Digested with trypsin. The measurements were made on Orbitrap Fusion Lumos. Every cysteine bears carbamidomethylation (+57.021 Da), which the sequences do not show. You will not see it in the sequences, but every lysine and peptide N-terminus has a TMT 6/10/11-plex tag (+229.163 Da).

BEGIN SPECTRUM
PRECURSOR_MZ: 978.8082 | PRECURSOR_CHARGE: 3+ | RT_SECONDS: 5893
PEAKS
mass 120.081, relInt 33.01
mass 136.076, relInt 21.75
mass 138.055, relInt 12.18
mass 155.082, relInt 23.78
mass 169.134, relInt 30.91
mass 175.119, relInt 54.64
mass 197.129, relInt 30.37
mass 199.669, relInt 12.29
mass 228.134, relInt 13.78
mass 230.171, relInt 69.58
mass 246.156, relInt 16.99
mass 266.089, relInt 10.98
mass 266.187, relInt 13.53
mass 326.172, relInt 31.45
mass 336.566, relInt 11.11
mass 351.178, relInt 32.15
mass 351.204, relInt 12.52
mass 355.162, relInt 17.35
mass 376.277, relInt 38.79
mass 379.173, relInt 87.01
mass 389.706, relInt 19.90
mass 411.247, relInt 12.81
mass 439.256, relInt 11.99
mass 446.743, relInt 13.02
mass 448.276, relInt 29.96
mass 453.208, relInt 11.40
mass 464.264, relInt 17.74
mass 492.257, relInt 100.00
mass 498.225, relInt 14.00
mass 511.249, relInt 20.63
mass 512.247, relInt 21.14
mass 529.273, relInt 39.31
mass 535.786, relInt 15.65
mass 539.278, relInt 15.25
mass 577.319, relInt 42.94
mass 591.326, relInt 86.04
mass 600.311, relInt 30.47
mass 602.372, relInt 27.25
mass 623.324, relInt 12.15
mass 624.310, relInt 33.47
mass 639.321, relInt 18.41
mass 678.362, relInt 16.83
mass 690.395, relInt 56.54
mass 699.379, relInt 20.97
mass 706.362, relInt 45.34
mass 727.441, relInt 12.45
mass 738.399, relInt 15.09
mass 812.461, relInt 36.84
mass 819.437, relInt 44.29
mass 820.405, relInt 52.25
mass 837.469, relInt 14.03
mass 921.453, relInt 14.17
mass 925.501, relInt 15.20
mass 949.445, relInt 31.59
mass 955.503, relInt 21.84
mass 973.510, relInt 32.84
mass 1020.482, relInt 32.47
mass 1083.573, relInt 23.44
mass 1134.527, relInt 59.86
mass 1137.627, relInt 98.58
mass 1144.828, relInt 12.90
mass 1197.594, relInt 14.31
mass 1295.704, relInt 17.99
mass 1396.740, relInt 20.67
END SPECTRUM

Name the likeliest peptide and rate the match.
FAEENEANLVDFEDASSVNNVHVR, probability 0.99

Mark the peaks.
immonium F 120.081, y1 175.119, whole tag 230.171, internal NVH 351.178, y3 411.247, b2 448.276, b3 577.319, a4 678.362, b4 706.362, y6 738.399, b5 820.405, y7 837.469, a6 921.453, b6 949.445, b7 1020.482, b8 1134.527, y11 1197.594

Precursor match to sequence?
Taking 978.8071 as the calculated m/z, the error equals +1.1 ppm.

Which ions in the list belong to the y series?
y1, y3, y6, y7 and y11.

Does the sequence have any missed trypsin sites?
There are none.

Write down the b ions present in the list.
b2, b3, b4, b5, b6, b7 and b8.